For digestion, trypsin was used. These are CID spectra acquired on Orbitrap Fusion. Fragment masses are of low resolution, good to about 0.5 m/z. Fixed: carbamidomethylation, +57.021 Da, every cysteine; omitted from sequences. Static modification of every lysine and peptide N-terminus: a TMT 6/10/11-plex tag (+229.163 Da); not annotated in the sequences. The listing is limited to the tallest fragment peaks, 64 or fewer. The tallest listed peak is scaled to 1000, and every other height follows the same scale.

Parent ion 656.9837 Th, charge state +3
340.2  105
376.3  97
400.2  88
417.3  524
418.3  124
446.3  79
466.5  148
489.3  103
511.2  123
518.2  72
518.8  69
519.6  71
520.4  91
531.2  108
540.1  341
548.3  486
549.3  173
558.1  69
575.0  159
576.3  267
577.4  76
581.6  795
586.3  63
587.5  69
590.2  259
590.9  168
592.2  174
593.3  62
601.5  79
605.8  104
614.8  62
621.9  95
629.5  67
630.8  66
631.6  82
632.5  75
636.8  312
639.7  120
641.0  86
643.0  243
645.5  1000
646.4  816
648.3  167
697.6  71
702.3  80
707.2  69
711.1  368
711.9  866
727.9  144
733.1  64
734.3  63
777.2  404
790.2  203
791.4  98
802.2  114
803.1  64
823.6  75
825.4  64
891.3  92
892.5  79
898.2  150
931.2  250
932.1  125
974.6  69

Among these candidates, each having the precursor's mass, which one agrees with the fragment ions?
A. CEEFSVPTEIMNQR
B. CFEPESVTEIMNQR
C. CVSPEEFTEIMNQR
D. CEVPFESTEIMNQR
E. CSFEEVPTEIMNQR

The peptide is CVSPEEFTEIMNQR (C).

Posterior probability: 0.99
Annotated peaks:
417.3 y3
891.3 y7
446.3 y7++
519.6 y8++
697.6 y11++
489.3 b2
576.3 b3
802.2 b5
540.1 b7++
590.2 b8++
711.1 b10++
777.2 b11++
898.2 b13++
400.2 y3-NH3
581.6 b8-H2O++
702.3 b10-H2O++
548.3 y4 or a3
790.2 y6 or y13++
418.3 y3 isotope
577.4 b3 isotope
803.1 b5 isotope